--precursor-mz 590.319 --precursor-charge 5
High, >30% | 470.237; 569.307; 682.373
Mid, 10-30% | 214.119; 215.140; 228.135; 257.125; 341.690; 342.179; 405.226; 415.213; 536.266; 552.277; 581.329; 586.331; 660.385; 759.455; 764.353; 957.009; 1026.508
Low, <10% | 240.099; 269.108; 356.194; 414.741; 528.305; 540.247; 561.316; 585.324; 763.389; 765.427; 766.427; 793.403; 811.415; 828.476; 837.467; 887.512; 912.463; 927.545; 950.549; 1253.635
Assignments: 214.119 b2 | 228.135 VQ internal | 257.125 QQ internal | 269.108 HM internal | 341.690 y6^2 | 342.179 b3 | 356.194 VQQ internal | 405.226 PAVH internal | 415.213 y3 | 470.237 b4 | 536.266 PAVHM internal | 552.277 b5-NH3 | 561.316 PVVHQ internal | 569.307 b5 | 585.324 y5 | 660.385 PVVHQV internal | 682.373 y6 | 793.403 y7-H2O | 811.415 y7 | 912.463 y8 | 957.009 y17^2 | 1026.508 y9 | 1253.635 y11
Candidate sequences:
  NVQQVINAPAPVVHQVVQNTEPAVHMK (high)
Elemental formula: C129H211N39O38S; Calculated monoisotopic mass: 2946.5498 Da; Bonds covered: 12 of 26; Source protein: Polyadenylate-binding protein 1-like isoform X1 (pabpc1l, A0AC58G6B4); Location: 509-535; Taxon: Danio rerio; Neutral mass: 2946.559 Da

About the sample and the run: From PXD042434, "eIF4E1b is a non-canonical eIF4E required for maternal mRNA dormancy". The sample was sourced from Danio rerio. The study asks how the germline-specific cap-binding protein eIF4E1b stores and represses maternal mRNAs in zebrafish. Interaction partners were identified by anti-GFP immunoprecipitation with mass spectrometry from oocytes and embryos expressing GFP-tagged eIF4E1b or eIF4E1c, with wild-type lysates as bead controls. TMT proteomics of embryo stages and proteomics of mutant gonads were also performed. Peptides were produced with trypsin as the protease. MS/MS fragmentation: HCD.